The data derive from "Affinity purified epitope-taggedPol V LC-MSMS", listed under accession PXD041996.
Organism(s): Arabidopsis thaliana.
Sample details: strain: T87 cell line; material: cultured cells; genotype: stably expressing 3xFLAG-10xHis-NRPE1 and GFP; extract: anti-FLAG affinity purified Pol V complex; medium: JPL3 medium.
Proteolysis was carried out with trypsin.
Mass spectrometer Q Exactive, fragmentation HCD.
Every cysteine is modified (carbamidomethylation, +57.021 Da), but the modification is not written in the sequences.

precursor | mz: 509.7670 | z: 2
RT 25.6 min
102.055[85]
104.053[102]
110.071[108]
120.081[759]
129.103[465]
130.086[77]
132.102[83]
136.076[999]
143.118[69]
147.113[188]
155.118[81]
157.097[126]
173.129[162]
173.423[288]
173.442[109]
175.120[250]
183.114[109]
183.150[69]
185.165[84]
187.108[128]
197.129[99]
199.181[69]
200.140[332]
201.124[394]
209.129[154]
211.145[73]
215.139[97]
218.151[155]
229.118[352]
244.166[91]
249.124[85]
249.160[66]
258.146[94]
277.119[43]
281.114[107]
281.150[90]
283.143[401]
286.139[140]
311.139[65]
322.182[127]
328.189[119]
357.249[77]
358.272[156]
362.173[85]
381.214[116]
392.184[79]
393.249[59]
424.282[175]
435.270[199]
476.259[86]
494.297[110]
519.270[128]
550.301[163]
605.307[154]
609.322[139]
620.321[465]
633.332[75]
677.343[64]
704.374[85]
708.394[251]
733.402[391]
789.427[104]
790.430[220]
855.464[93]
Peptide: YFVDLYAK - 99%
Modifications: none
Error: +2.3 ppm
Share of listed intensity explained: 44%
Cleavages seen: 7 of 7
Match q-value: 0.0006
Precursor neutral mass: 1017.519 Da
Peak assignments:
147.11 y1
218.15 y2
381.21 y3
494.30 y4
609.32 y5
708.39 y6
855.46 y7
311.14 b2
129.10 y1-H2O
130.09 y1-NH3
200.14 y2-H2O
201.12 y2-NH3
283.14 a2
328.19 int(VDL)
362.17 int(FVD)
392.18 int(DLY)
120.08 Imm-F
136.08 Imm-Y